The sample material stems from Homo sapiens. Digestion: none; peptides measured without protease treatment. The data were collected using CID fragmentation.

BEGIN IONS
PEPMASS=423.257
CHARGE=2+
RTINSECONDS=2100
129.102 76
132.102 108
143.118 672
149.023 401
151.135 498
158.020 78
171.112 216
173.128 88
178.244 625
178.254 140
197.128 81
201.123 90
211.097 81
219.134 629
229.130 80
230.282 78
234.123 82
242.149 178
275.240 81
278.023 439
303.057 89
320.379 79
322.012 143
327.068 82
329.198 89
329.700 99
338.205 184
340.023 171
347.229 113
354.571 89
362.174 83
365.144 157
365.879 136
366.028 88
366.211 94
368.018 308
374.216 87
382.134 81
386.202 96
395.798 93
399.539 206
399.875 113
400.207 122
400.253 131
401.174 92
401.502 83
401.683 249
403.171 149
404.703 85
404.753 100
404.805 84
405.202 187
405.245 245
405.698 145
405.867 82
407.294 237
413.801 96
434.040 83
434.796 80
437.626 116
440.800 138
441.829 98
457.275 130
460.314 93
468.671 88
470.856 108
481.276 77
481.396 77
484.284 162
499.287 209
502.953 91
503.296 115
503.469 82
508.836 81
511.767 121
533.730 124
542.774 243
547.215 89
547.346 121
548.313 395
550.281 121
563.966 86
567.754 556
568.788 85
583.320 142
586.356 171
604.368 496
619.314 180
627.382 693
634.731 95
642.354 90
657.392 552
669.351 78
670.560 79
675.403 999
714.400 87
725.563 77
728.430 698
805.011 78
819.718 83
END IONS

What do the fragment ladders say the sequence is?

Precursor: m/z 423.257; charge: 2+; neutral mass: 844.499 Da.

y ions, from the C-terminus, starting at water plus a proton (19.018):
y2 219.134: +200.116 = a gap that could be L/I + S, or T + V
y3 347.229: +128.095 = K
y4 460.314: +113.085 = L/I
y5 547.346: +87.032 = S
y6 604.368: +57.022 = G
y7 675.403: +71.035 = A
Whole peptide (MH+) minus the last y ion: 170.10 = a gap that could be A + V, or G + L/I

The b series is read from the N-terminus and starts from a proton (1.007):
b2 171.112: +170.105 = a gap that could be A + V, or G + L/I
b3 242.149: +71.037 = A
b5 386.202: +144.053 = a gap that could be G + S
b6 499.287: +113.085 = L/I
b7 627.382: +128.095 = K
b8 728.430: +101.048 = T
Gap from the last b ion to MH+ - H2O: 99.07 = V

What the steps support is <gap 170.105>AGSLKTV; they leave the rest open. Any L could be I.

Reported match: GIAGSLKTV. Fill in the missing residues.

170.105: GI, 170.106 by calculation
Calculated mass 844.502 Da; observed 844.499 Da.

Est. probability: 0.99
Labelled peaks:
143.118: a2
171.112: b2
201.123: y2-H2O
219.134: y2
242.149: b3
329.198: y7-H2O^2+
338.205: y7^2+
347.229: y3
386.202: b5
460.314: y4
481.276: b6-H2O
499.287: b6
547.346: y5
586.356: y6-H2O
604.368: y6
627.382: b7
657.392: y7-H2O
675.403: y7
728.430: b8